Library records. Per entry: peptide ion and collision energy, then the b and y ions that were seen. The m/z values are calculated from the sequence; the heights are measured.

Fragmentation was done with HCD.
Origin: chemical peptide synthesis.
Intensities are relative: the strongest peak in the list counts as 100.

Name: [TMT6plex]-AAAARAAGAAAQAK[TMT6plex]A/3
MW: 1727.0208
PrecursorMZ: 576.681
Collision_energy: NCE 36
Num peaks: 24
301.21 55 b1
335.71 79 b5 2+
371.23 13 b6 2+
372.24 22 b2
406.75 6 b7 2+
435.26 16 b8 2+
443.28 33 b3
470.78 23 b9 2+
506.30 19 b10 2+
514.32 58 b4
518.35 81 y3
605.85 33 b12 2+
643.38 6 y12 2+
678.90 20 y13 2+
714.42 82 y14 2+
717.45 59 y5
788.48 100 y6
859.52 10 y7
916.54 31 y8
940.55 8 b9
987.58 14 y9
1011.59 9 b10
1058.62 19 y10
1210.69 13 b12

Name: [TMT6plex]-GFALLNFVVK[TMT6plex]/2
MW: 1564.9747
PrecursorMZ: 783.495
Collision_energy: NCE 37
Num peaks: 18
287.19 27 b1
376.28 100 y1
434.26 48 b2
475.34 65 y2
505.30 89 b3
574.41 35 y3
618.38 94 b4
721.48 29 y4
731.47 53 b5
835.52 42 y5
845.51 60 b6
948.61 30 y6
992.58 41 b7
1061.69 12 y7
1091.65 29 b8
1132.73 9 y8
1190.71 13 b9
1279.80 4 y9

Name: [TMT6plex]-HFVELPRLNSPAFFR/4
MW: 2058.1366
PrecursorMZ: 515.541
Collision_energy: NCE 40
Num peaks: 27
175.12 25 y1
184.12 9 b1 2+
257.65 10 b2 2+
307.19 4 b3 2+
319.18 3 y5 2+
322.19 8 y2
367.23 100 b1
371.71 7 b4 2+
428.25 1 b5 2+
469.26 14 y3
514.30 44 b2
540.29 17 y4
554.31 2 y9 2+
554.83 3 b7 2+
602.83 34 y10 2+
613.37 10 b3
637.35 17 y5
659.37 17 y11 2+
668.39 6 b9 2+
711.91 3 b10 2+
723.90 29 y12 2+
742.41 14 b4
773.43 8 y13 2+
838.42 8 y7
846.96 1 y14 2+
855.49 6 b5
951.50 12 y8

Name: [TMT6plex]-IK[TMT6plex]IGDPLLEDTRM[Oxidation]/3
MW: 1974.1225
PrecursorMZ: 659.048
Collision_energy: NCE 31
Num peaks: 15
166.05 2 y1
343.25 2 b1
350.76 2 b2 2+
407.30 2 b3 2+
423.20 21 y3
435.81 1 b4 2+
493.33 100 b5 2+
541.85 1 b6 2+
598.39 6 b7 2+
654.94 4 b8 2+
667.27 1 y5
719.46 3 b9 2+
776.97 23 b10 2+
985.64 1 b5
990.49 9 y8

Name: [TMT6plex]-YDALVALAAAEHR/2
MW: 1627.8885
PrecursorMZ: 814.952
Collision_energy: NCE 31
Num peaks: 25
175.12 75 y1
312.18 100 y2
393.23 27 b1
441.22 5 y3
508.26 81 b2
512.26 5 y4
579.30 30 b3
583.29 11 y5
654.33 16 y6
692.38 42 b4
727.90 7 b12 2+
767.42 15 y7
791.45 40 b5
838.45 41 y8
862.49 31 b6
937.52 27 y9
975.57 21 b7
1046.61 22 b8
1050.61 11 y10
1117.65 12 b9
1121.64 45 y11
1188.68 8 b10
1236.67 19 y12
1317.73 21 b11
1454.78 6 b12